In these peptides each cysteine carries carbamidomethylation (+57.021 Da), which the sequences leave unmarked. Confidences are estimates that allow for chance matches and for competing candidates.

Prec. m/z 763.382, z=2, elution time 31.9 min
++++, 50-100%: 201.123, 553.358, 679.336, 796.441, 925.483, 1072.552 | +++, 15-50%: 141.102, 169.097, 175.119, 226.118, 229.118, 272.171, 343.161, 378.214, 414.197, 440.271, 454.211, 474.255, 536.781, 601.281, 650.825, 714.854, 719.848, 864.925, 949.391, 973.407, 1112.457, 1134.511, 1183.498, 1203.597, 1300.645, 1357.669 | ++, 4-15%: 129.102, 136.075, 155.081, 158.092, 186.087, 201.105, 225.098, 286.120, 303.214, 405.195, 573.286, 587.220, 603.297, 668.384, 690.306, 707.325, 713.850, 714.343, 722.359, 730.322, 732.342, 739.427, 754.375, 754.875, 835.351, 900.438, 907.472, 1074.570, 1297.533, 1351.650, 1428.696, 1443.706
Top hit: PAGPMFEGADIHKR
Reliability: 99%
Modified residues: none
Bonds covered: 13 of 13
From protein: Endothelial lipase (LIPG, Q9Y5X9)
Peak labels: 141.102: a2, 155.081: int(GP), 158.092: y1-NH3, 169.097: b2, 175.119: y1, 201.123: int(DI-CO), 226.118: b3, 229.118: int(DI), 286.120: int(GPM), 303.214: y2, 440.271: y3, 454.211: b5, 536.781: y9++, 553.358: y4, 573.286: a6, 601.281: b6, 650.825: y11++, 668.384: y5, 679.336: y12++, 714.854: y13++, 730.322: b7, 739.427: y6, 754.375: precursor-H2O++, 754.875: precursor-NH3++, 796.441: y7, 907.472: y8-H2O, 925.483: y8, 973.407: b10, 1072.552: y9, 1203.597: y10, 1300.645: y11, 1351.650: b13, 1357.669: y12, 1428.696: y13

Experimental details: The sample was prepared from Homo sapiens. Fragmentation = HCD.